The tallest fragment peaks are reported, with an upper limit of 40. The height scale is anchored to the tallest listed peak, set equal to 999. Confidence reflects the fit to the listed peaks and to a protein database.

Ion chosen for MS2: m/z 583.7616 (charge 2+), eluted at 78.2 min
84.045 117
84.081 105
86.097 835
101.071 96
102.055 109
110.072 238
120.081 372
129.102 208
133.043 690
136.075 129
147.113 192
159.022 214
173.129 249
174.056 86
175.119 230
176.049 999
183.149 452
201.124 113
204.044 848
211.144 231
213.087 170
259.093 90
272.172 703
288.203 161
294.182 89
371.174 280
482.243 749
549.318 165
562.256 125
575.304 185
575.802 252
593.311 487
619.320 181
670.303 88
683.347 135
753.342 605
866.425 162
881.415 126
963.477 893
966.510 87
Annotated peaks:
ion	m/z
y1	147.113
y2	294.182
y5	593.311
y6	753.342
y7	866.425
y8	963.477
y8++	482.243
b1	204.044
y1-H2O	129.102
a1	176.049
int(PI-CO)	183.149
int(PI)	211.144
int(PIC(cam))	371.174
int(PIC(cam)PMA)	670.303
imm(K-NH3)	84.081
imm(L/I)	86.097
imm(F)	120.081
imm(C(cam))	133.043
Interpretation: (carb)-C(cam)PIC(cam)PMAFK
Estimated confidence: high
Chemical formula: C50H79N13O13S3
Precursor mass error: +0.3 ppm
Matched intensity: 68%
Bonds covered: 6 of 8
Order taken from the database: P5-A7

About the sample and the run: The analysed material came from Homo sapiens. Experimental condition: strain: U2OS; treatment: hydroxyurea; time: 2 h; extract: His10-SUMO-2 conjugate purification (denaturing). The digesting enzyme was trypsin. The fragmentation method was HCD.